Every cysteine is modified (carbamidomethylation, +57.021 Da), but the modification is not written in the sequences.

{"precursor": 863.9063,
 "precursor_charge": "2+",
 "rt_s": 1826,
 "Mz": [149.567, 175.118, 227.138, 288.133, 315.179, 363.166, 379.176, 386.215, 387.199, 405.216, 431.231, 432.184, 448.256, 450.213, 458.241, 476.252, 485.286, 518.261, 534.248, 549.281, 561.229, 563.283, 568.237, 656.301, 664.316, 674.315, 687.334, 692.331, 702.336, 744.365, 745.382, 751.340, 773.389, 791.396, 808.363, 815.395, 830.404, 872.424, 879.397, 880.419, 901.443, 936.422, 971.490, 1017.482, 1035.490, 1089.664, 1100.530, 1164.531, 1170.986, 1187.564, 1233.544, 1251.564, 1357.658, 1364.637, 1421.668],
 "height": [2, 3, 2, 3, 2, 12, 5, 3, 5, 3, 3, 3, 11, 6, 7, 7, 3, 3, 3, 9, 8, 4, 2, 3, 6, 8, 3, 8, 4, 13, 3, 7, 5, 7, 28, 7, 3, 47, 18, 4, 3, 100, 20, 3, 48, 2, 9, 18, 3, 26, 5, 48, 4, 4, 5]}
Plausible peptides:
1. ASFGLSEVGAGSDVAGM(ox)R, probability 0.99
Elemental formula: C71H115N21O27S
Calculated monoisotopic mass: 1725.7992 Da
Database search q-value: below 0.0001
Protein: Acyl-CoA dehydrogenase (mmgC3, A0A0D8FUZ2)
Protein positions: 120-137
Species: Ferrimicrobium acidiphilum
Precursor neutral mass: 1725.798 Da
Order not shown by the fragments: A1-F3, S12-D13, G16-M17
Peak identities: 175.118 y1, 288.133 b3-H2O, 315.179 y3-CH4SO, 363.166 b4, 379.176 y3, 386.215 y4-CH4SO, 405.216 int. SFGL, 448.256 a5, 450.213 y4, 458.241 b5-H2O, 476.252 b5, 485.286 y5-CH4SO, 549.281 y5, 563.283 b6, 674.315 b7-H2O, 692.331 b7, 702.336 y15-H2O^2, 744.365 y8-CH4SO, 751.340 y7, 773.389 b8-H2O, 791.396 b8, 808.363 y8, 830.404 b9-H2O, 872.424 y10-CH4SO, 879.397 y9, 901.443 b10-H2O, 936.422 y10, 971.490 y11-CH4SO, 1017.482 y11-H2O, 1035.490 y11, 1100.530 y12-CH4SO, 1164.531 y12, 1187.564 y13-CH4SO, 1233.544 y13-H2O, 1251.564 y13, 1364.637 y14, 1421.668 y15

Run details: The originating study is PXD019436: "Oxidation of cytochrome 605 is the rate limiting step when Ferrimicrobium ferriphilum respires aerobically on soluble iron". The sample analysed here came from Ferrimicrobium acidiphilum DSM 19497. Cleaved with trypsin. Instrument and fragmentation method: Orbitrap Fusion, HCD.